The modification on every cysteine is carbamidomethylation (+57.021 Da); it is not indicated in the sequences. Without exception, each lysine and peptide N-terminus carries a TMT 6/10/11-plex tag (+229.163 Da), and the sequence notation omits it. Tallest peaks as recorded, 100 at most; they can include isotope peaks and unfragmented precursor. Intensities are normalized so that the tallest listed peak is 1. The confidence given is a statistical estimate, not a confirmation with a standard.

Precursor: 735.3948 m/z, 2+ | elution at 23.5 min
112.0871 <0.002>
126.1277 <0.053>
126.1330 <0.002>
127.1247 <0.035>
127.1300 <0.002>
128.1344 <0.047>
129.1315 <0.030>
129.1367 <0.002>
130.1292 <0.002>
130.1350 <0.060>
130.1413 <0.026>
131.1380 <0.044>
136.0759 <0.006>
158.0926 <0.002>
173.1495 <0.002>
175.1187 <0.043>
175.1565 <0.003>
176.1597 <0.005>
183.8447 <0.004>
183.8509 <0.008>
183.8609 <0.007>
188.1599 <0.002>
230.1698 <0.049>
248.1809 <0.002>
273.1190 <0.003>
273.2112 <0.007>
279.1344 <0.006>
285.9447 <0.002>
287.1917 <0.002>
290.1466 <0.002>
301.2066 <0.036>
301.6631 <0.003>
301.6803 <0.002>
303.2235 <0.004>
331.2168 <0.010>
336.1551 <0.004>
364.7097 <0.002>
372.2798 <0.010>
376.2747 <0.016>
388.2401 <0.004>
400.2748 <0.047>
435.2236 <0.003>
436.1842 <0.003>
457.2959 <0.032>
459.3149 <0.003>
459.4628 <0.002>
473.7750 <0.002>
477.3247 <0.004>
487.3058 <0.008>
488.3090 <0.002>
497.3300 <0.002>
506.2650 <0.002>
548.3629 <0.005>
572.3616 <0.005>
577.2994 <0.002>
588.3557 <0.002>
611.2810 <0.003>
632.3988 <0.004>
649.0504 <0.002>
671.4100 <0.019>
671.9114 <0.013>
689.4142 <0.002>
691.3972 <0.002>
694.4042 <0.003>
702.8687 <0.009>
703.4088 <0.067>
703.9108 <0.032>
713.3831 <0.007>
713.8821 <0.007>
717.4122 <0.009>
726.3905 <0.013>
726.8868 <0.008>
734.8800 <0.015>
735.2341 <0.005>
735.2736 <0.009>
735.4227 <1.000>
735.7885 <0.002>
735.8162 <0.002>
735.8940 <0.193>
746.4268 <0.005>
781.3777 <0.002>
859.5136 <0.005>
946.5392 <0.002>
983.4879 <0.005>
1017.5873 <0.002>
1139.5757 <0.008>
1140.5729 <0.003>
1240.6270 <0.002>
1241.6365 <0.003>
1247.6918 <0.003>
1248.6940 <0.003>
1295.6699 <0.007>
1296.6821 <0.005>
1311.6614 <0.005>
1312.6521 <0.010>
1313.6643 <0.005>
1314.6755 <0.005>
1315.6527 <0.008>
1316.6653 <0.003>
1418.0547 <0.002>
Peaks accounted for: imm R-NH3 112.0871, tag reporter 126.1277, tag reporter 126.1330, tag reporter 127.1247, tag reporter 127.1300, tag reporter 128.1344, tag reporter 129.1315, tag reporter 129.1367, tag reporter 130.1292, tag reporter 130.1350, tag reporter 130.1413, tag reporter 131.1380, imm Y 136.0759, y1-NH3+ 158.0926, y1+ 175.1187, cleaved tag 230.1698, y2-NH3+ 273.1190, y2+ 290.1466, a1+ 303.2235, b1+ 331.2168, b2+ 388.2401, int. ISAY 435.2236, y3-NH3+ 436.1842, a3+ 459.3149, b3+ 487.3058, b3+ isotope 488.3090, b4+ 588.3557, y5+ 611.2810, b5+ 689.4142, prec-H2O++ 726.3905, prec-H2O++ isotope 726.8868, b6+ 746.4268, y7+ 781.3777, b7+ 859.5136, b8+ 946.5392, y9+ 983.4879, b9+ 1017.5873, y11+ 1139.5757, y11+ isotope 1140.5729, b11+ 1295.6699, b11+ isotope 1296.6821
Candidate sequences:
1. TGVTTGISAYDR [99%]
Formula: C60[13C]4H105N16[15N]O22
Monoisotopic mass: 1468.7725 Da
Error: +1.8 ppm
Bond coverage: 11 of 11
Measured neutral mass: 1468.775 Da
Residues the ladder does not order: none

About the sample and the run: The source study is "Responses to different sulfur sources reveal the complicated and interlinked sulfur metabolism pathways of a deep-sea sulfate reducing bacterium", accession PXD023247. This sample is of Oceanidesulfovibrio marinus origin. Recorded for this sample: run type: fraction series; strain: CS1; material: cells. Digestion of the proteins employed trypsin. MS2 spectra: HCD, acquired on Q Exactive Plus.